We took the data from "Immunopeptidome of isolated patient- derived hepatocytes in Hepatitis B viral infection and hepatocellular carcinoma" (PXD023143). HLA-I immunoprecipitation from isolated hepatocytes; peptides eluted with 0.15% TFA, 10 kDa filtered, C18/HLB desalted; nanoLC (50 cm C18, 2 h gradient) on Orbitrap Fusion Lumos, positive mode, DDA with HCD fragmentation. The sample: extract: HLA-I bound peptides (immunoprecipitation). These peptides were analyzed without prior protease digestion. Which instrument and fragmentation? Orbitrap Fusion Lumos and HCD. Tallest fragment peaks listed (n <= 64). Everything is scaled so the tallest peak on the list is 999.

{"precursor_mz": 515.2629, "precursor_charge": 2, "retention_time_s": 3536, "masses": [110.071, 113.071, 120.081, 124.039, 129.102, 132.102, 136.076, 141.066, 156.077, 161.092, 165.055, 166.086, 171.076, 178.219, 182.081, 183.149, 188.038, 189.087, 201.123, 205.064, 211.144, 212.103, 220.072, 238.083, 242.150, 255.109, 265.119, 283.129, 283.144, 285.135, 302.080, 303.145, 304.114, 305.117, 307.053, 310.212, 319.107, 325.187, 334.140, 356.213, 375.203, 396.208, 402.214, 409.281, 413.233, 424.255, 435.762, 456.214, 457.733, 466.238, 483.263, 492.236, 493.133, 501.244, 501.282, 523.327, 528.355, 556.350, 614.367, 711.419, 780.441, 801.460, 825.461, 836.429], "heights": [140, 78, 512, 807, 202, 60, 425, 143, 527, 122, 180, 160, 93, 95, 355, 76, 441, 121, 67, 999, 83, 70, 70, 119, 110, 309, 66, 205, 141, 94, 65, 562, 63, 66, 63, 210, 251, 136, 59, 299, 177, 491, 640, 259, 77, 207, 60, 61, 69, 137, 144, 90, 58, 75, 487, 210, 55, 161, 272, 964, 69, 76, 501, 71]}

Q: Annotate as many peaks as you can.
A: [(156.077, "y1"), (303.145, "y2"), (402.214, "y3"), (501.282, "y4"), (614.367, "y5"), (711.419, "y6"), (356.213, "y6++"), (825.461, "y7"), (413.233, "y7++"), (205.064, "b2"), (319.107, "b3"), (285.135, "y2-H2O"), (141.066, "b2-CH4SO"), (255.109, "b3-CH4SO"), (302.080, "b3-NH3"), (483.263, "precursor-CH4SO++"), (183.149, "PI-CO internal"), (211.144, "PI internal"), (212.103, "NP internal"), (310.212, "PIV internal"), (325.187, "NPI internal"), (409.281, "PIVV internal"), (424.255, "NPIV internal"), (556.350, "PIVVF internal"), (110.071, "Imm-H"), (120.081, "Imm-F")]

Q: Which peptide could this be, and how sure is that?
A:
- GM(+15.99)NPIVVFH	99%

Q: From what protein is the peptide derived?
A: Cytochrome P450 2C8 (CYP2C8, P10632), residues 70 to 78.

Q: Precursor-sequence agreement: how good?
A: Theory gives m/z 515.2629; the error is then -0.1 ppm.

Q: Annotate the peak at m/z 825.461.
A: Ion: y7. m/z: 825.461. Corresponds to the last 7 residues (NPIVVFH), charge 1+.